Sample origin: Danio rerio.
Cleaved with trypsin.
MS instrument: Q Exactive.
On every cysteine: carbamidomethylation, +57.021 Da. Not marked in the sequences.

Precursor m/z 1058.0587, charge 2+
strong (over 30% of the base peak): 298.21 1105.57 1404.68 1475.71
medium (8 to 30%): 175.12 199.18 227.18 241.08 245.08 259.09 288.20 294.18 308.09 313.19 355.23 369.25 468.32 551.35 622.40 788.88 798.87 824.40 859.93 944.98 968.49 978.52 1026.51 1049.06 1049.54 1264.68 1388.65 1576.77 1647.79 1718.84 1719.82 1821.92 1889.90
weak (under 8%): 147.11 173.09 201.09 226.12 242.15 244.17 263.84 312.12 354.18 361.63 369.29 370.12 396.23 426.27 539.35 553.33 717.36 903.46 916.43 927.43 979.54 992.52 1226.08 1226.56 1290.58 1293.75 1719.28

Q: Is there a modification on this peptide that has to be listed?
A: Nope.

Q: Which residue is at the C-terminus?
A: Lysine, written K.

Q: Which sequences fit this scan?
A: LLAVAATAPSDSPNREEVFK
Probability: 99%

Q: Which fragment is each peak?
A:
147.11,y1
294.18,y2
1105.57,y9
1404.68,y12
1475.71,y13
1576.77,y14
788.88,y14^2
1647.79,y15
824.40,y15^2
1718.84,y16
859.93,y16^2
944.98,y18^2
227.18,b2
298.21,b3
468.32,b5
539.35,b6
1821.92,b18
903.46,y7-H2O
1290.58,y11-NH3
992.52,y19-H2O^2
622.40,b7-H2O
199.18,a2
1049.06,precursor-H2O^2
1049.54,precursor-NH3^2
173.09,int(AT)
241.08,int(EE-H2O)
242.15,int(AVA)
259.09,int(EE)
313.19,int(AVAA)
355.23,int(LAVA)

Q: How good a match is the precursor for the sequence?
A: Compared with the calculated m/z (1058.0577), the error amounts to +1.0 ppm.